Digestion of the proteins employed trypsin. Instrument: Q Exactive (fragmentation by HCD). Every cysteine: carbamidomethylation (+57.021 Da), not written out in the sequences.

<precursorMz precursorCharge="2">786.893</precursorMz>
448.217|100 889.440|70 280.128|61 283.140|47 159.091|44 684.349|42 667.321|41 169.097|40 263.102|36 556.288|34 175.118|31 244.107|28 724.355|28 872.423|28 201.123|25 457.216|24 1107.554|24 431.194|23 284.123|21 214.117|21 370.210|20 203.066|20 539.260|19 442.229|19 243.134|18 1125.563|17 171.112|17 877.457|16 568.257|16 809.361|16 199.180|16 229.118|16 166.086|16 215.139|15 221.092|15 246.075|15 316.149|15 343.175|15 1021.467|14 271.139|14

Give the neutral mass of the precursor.
Mass (neutral) 1571.771 Da, computed as (m/z − 1.00728) × 2.

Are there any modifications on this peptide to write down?
No, none to report.

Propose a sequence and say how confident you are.
WGVNVQPLSGSPANF (confidence 0.99)

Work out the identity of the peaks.
immonium W	159.091
y1	166.086
int(PA)	169.097
int(LS)	201.123
int(VN)	214.117
b2	244.107
y2-NH3	263.102
int(GVN)	271.139
y2	280.128
int(PAN)	283.140
b3	343.175
int(GVNV)	370.210
y4-NH3	431.194
int(PLSGS)	442.229
y4	448.217
b4	457.216
b5-NH3	539.260
b5	556.288
b6-NH3	667.321
b6	684.349
b8-NH3	877.457
y9	889.440
b11-H2O	1107.554
b11	1125.563

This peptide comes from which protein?
Serine hydroxymethyltransferase (LOC104229323, A0A1U7X1A1, Nicotiana sylvestris), residues 168 to 182 (other genes whose proteins hold it: 9).

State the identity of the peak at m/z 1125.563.
m/z 1125.563 is labelled b11, which refers to the first 11 residues (WGVNVQPLSGS), charge 1+.

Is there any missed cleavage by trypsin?
No.